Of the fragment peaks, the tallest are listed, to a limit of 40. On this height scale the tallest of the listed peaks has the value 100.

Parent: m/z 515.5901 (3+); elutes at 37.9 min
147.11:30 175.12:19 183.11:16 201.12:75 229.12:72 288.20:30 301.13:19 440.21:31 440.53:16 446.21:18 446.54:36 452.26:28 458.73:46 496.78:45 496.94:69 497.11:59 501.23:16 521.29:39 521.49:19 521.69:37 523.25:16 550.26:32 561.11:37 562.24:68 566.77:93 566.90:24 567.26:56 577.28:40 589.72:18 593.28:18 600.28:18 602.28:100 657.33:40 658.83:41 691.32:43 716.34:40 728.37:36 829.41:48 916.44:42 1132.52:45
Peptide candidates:
#1 LDLASESTAHAQSSK, 99%
PTMs: none; Calculated mass: 1543.7478 Da; Bond coverage: 9 of 14; Residues the ladder does not order: L1-D2, H10-S14
Peak annotations:
m/z 147.11: y1
m/z 201.12: a2
m/z 229.12: b2
m/z 458.73: y9++
m/z 523.25: y10++
m/z 566.77: y11++
m/z 593.28: y12-H2O++
m/z 602.28: y12++
m/z 657.33: y6
m/z 658.83: y13++
m/z 691.32: b14-NH3++
m/z 716.34: b7
m/z 728.37: y7
m/z 829.41: y8
m/z 916.44: y9
m/z 1132.52: y11

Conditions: The sample was prepared from Homo sapiens. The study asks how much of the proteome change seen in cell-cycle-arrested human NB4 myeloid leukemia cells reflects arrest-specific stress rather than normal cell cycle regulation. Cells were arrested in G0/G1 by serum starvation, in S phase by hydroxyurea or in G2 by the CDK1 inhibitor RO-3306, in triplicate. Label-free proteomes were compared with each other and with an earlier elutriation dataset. Sample details: strain: NB4; material: cells; medium: RPMI-1640; method: label-free nanoLC-MS/MS, Q Exactive, Top10 HCD. The experiment used HCD for fragmentation.